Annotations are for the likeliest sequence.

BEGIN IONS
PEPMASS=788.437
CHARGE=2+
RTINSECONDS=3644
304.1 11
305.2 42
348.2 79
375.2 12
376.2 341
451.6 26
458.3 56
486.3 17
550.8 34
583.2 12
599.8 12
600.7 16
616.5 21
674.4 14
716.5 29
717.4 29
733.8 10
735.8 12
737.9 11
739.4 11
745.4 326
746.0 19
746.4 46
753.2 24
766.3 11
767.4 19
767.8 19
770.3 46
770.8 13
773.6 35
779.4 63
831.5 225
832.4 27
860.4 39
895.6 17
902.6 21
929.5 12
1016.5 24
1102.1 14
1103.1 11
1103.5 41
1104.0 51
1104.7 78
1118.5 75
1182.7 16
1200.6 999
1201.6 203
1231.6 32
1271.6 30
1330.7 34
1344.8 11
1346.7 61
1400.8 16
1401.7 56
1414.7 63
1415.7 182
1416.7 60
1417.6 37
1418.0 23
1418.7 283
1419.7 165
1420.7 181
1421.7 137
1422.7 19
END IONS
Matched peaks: 348.2 is a1; 376.2 is b1; 458.3 is y4; 716.5 is b5; 745.4 is y7; 779.4 is p-H2O^2; 831.5 is b6; 832.4 is b6 13C; 860.4 is y8; 902.6 is b7; 1016.5 is y10; 1103.5 is y11; 1118.5 is b9; 1200.6 is y12; 1201.6 is y12 13C; 1231.6 is b10; 1330.7 is b11; 1401.7 is b12
Candidates:
1. [TMTpro]-APSGVDASELVAR, probability 99%
Share of listed intensity explained: 57%; Cleavages seen: 10 of 12; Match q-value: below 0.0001; Protein: Putative aspartate aminotransferase (KY5_1776, A0A291Q5T1); Location: 286-298

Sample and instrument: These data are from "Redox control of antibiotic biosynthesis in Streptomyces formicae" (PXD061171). Biological source: Streptomyces formicae. Sample conditions: material: whole-cell biomass; medium: SFM agar; time: 5 days growth. Digestion was done with trypsin. Run on Orbitrap Eclipse, fragmented with CID. Low-resolution MS/MS; allow 0.5 m/z on fragment masses.